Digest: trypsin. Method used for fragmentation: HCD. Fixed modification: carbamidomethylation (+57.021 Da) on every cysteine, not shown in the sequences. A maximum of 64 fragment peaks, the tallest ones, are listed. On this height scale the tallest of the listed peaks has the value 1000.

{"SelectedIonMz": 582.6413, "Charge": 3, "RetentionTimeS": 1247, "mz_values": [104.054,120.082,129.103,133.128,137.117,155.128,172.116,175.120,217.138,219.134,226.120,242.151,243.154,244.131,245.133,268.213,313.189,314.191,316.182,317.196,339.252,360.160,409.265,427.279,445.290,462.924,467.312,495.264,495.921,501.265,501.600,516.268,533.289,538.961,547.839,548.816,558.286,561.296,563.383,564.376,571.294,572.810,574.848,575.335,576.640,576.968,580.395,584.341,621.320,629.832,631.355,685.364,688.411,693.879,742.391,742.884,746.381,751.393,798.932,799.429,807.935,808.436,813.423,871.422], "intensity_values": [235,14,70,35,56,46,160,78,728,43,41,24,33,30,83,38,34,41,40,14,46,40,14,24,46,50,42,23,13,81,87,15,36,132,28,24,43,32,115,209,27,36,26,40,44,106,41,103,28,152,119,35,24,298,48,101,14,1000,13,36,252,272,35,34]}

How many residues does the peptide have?
15 amino acid residues.

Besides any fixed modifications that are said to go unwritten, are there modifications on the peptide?
No.

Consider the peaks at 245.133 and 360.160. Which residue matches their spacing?
The gap equals 115.027 and corresponds to aspartate (D), which has a residue mass of 115.027.

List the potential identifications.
{"MIDKNLREDGEKAAR": "99%"}

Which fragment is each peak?
104.054	immonium M
175.120	y1
217.138	a2
244.131	int(DK)
245.133	b2
316.182	y6^2+
317.196	y3
360.160	b3
427.279	y4-H2O
445.290	y4
462.924	y12^3+
501.265	y13^3+
501.600	y13^3+ M+1
516.268	y9^2+
538.961	y14^3+
558.286	b9^2+
572.810	y10^2+
576.640	precursor-H2O^3+
576.968	precursor-NH3^3+
621.320	y11-NH3^2+
629.832	y11^2+
631.355	y6
685.364	y12-NH3^2+
693.879	y12^2+
742.391	y13-H2O^2+
742.884	y13-NH3^2+
746.381	y7
751.393	y13^2+
798.932	y14-H2O^2+
799.429	y14-NH3^2+
807.935	y14^2+
808.436	y14^2+ M+1